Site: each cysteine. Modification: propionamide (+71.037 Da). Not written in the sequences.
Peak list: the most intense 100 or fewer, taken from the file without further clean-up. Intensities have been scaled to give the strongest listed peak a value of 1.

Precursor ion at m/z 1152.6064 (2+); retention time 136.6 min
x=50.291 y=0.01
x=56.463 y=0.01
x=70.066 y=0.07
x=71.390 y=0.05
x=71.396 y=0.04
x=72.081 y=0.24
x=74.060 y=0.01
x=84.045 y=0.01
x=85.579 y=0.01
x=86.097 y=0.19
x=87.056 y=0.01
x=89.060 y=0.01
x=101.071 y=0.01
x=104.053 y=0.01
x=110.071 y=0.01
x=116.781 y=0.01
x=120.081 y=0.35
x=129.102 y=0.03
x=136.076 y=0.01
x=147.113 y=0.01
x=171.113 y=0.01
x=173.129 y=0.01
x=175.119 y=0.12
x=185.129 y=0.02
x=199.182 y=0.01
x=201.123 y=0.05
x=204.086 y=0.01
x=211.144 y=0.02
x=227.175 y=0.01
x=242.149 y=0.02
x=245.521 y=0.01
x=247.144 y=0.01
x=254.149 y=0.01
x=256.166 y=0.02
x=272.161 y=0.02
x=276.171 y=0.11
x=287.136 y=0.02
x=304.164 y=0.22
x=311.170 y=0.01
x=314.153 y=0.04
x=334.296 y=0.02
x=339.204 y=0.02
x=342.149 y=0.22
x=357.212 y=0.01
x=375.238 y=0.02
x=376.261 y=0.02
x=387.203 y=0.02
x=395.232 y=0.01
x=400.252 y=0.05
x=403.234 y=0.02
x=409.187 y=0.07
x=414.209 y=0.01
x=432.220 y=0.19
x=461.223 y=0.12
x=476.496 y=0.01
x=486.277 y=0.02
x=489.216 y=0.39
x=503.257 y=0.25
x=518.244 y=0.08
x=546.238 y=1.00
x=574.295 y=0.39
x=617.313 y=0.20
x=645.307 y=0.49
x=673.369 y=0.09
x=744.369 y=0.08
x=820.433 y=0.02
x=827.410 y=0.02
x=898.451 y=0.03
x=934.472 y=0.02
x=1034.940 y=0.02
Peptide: [-17.0265]-QMVFGVVTAIDLLNFVAAQER
Confidence: 99%
PTMs: cyclisation to pyroglutamate on the N-terminus
Molecular formula: C105H166N26O30S
Calculated monoisotopic mass: 2303.1984 Da
Precursor error: -0.1 ppm
Intensity explained: 88%
Backbone bonds with an ion: 13 of 20
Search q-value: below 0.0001
Source protein: Cystathionine beta-synthase (CBS, P35520)
Organism: Homo sapiens
Observed mass: 2303.198 Da
Fragment assignments: 72.081 immonium V | 74.060 immonium T | 84.045 a1 | 86.097 immonium L/I | 87.056 immonium N | 101.071 immonium Q | 104.053 immonium M | 120.081 immonium F | 171.113 int VA | 173.129 int VT-CO | 175.119 y1 | 185.129 int AI | 199.182 int LL-CO | 201.123 int VT | 227.175 int LL | 242.149 int VAA | 247.144 int VF | 254.149 int VTA-H2O | 256.166 int GVV | 272.161 int VTA | 287.136 y2-NH3 | 304.164 y2 | 314.153 a3 | 342.149 b3 | 357.212 int GVVT | 403.234 int VFGV | 414.209 y3-H2O | 432.220 y3 | 461.223 a4 | 489.216 b4 | 503.257 y4 | 518.244 a5 | 546.238 b5 | 574.295 y5 | 617.313 a6 | 645.307 b6 | 673.369 y6 | 744.369 b7 | 820.433 y7 | 827.410 b8-H2O | 898.451 b9-H2O | 934.472 y8

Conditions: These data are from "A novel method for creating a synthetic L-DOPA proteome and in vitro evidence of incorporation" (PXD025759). Species sampled: Homo sapiens. Sample details: strain: SH-SY5Y; material: cell lysate tryptic digest (pooled, untreated cells); treatment: none (unconverted control digest); dose: none. The peptides result from digestion with trypsin. Mass spectrometer used: Q Exactive.